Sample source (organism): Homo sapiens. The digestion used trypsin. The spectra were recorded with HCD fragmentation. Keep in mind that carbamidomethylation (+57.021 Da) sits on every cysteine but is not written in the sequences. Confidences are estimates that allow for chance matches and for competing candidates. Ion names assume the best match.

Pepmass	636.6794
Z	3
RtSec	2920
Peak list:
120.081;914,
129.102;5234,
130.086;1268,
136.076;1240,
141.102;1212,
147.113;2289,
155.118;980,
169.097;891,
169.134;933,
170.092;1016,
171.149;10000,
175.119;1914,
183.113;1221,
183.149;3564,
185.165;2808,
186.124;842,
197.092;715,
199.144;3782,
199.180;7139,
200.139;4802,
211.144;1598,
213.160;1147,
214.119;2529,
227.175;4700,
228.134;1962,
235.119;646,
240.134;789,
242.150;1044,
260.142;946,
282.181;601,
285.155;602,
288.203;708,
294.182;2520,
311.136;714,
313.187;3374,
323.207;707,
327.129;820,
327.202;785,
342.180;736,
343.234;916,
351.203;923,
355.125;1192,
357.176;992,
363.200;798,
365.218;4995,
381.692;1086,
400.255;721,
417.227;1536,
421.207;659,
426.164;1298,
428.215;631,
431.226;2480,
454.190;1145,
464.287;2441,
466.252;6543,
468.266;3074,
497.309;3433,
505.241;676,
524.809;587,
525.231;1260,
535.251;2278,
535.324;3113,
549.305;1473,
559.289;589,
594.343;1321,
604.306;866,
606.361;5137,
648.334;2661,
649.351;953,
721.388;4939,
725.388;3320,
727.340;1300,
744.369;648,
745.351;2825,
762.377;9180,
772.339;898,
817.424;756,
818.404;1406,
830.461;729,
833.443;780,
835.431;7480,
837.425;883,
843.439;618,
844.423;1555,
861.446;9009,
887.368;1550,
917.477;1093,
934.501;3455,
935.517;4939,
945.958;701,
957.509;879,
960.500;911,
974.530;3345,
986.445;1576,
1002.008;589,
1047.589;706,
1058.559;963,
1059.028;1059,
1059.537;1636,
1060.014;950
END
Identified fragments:
y1: 147.113
y2: 294.182
y3: 365.218
y3²⁺: 183.113
y4: 464.287
y5: 535.324
y6: 606.361
y7: 721.388
y8: 835.431
y9: 934.501
y10: 1047.589
b3: 421.207
b5: 535.251
b6: 648.334
b7: 762.377
b7²⁺: 381.692
b8: 861.446
b8²⁺: 431.226
b9: 974.530
y1-H2O: 129.102
y1-NH3: 130.086
y8-NH3: 818.404
y9-NH3: 917.477
b2-H2O: 240.134
b7-H2O: 744.369
b7-NH3: 745.351
b8-H2O: 843.439
b8-NH3: 844.423
b9-NH3: 957.509
internal VL-CO: 185.165
internal NV-CO: 186.124
internal LN-CO: 200.139
internal VL: 213.160
internal NV: 214.119
internal LN: 228.134
internal AAV: 242.150
internal GLN: 285.155
internal AAVA: 313.187
internal LNV: 327.202
internal N(deam)AAV: 357.176
immonium F: 120.081
immonium Y: 136.076
Suggested sequence: KEYGGLNVLVNN(deam)AAVAFK
Estimated probability: 99%
Modified residues: deamidation on N12 | Chemical formula: C87H138N22O26 | Error: +0.6 ppm | Share of listed intensity explained: 53% | Bonds covered: 14 of 17 | Measured neutral mass: 1907.016 Da | Stretches of unproven order: K1-Y3